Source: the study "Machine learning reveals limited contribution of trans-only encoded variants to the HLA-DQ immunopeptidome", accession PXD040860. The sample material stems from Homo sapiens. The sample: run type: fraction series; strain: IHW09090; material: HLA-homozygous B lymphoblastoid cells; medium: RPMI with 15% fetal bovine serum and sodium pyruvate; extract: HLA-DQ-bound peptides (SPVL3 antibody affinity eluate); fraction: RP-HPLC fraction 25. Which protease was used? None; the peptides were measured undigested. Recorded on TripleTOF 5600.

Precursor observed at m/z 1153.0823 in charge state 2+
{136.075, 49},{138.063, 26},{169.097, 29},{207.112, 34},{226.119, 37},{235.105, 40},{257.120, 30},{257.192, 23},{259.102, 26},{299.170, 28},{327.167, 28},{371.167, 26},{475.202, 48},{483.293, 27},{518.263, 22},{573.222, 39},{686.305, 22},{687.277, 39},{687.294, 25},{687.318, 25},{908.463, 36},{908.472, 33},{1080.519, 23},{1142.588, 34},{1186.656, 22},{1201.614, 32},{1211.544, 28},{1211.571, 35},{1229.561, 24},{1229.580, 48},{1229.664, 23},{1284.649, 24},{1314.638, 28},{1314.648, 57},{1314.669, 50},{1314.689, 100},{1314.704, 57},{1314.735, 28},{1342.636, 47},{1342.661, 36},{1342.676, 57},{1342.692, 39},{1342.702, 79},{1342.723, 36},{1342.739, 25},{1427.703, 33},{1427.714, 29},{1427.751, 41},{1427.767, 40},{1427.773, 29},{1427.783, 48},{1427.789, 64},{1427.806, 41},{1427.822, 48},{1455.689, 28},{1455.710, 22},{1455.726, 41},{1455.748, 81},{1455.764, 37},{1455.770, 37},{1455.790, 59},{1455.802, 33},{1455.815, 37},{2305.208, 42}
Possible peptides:
- GPSGPQLRDFSSIIQTCSGNIQ, 0.90
Intensity explained: 18%
Bonds covered: 6 of 21
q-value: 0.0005
From protein: Syntaxin-12 (STX12, Q86Y82)
Residues: 13-34
Peak assignments:
518.263: y5
908.463: b9
1142.588: b11
1229.580: b12
1342.676: b13
1455.764: b14
1211.571: b12-H2O
1201.614: a12
1314.689: a13
1427.773: a14